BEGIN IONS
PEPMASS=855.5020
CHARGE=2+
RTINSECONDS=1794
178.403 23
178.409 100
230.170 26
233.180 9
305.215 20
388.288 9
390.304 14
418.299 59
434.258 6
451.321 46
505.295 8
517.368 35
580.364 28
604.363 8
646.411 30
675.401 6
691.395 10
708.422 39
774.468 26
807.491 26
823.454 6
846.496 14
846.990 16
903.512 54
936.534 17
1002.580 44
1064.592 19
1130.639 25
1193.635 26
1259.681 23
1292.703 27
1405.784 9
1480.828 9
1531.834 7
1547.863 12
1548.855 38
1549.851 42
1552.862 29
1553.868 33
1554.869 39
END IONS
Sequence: [+304.2071]-LVEQEVQEK[+304.2071]
Assignment confidence: high
Alternative assignments: n/a
Calculated monoisotopic mass: 1708.9856 Da; Intensity explained: 59%; Cleavages seen: 8 of 8; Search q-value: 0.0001; Protein: Centrosome-associated protein CEP250 (CEP250, Q9BV73)
Assigned peaks: y1+ +K[+304.2071] = 451.321, y2+ +E = 580.364, y3+ +Q = 708.422, y4+ +V = 807.491, y5+ +E = 936.534, y6+ +Q = 1064.592, y7+ +E = 1193.635, y8+ +V = 1292.703, b1+ +[+304.2071]-L = 418.299, b2+ +V = 517.368, b3+ +E = 646.411, b4+ +Q = 774.468, b5+ +E = 903.512, b6+ +V = 1002.580, b7+ +Q = 1130.639, b8+ +E = 1259.681, y3-NH3+ = 691.395, a1+ = 390.304, prec-H2O++ = 846.496, prec-NH3++ = 846.990, tag ion = 305.215

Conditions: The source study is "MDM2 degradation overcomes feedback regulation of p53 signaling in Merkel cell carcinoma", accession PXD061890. Species of origin: Homo sapiens. enzyme=trypsin. Run on Orbitrap Fusion Lumos, fragmented with HCD.